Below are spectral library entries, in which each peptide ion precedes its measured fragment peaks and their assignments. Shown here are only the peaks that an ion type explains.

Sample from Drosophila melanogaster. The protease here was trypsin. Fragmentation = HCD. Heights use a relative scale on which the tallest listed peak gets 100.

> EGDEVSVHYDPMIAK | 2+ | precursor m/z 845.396
- 1359.5587 / 25 (b12)
- 1341.5393 / 7 (b12-H2O)
- 1160.5796 / 40 (y10)
- 1131.4615 / 36 (b10)
- 1113.4453 / 27 (b10-H2O)
- 1073.5464 / 12 (y9)
- 1016.4344 / 11 (b9)
- 974.4800 / 43 (y8)
- 853.3704 / 17 (b8)
- 837.4191 / 28 (y7)
- 836.8867 / 7 (prec-NH3++)
- 674.3566 / 14 (y6)
- 599.2334 / 15 (b6-H2O)
- 559.3293 / 100 (y5)
- 530.2117 / 6 (b5)
- 515.2267 / 6 (int. VHYD)
- 512.1993 / 7 (b5-H2O)
- 502.2161 / 6 (a5)
- 487.7442 / 8 (y8++)
- 431.1424 / 14 (b4)
- 416.1568 / 20 (int. HYD)
- 413.2222 / 7 (int. PMIA)
- 413.1313 / 16 (b4-H2O)
- 331.2353 / 16 (y3)
- 324.1679 / 7 (int. SVH)
- 302.0990 / 14 (b3)
- 284.0890 / 10 (b3-H2O)
- 245.0777 / 15 (int. DE)
- 229.1191 / 9 (int. EV)
- 229.1012 / 11 (int. PM)
- 218.1506 / 59 (y2)
- 201.1244 / 6 (y2-NH3)
- 200.1406 / 9 (y2-H2O)
- 147.1134 / 45 (y1)
- 136.0762 / 9 (imm(Y))
- 130.0868 / 19 (y1-NH3)
- 129.1029 / 62 (y1-H2O)
- 110.0720 / 11 (imm(H))
- 104.0536 / 7 (imm(M))
- 102.0558 / 9 (a1)
Estimated confidence: 99%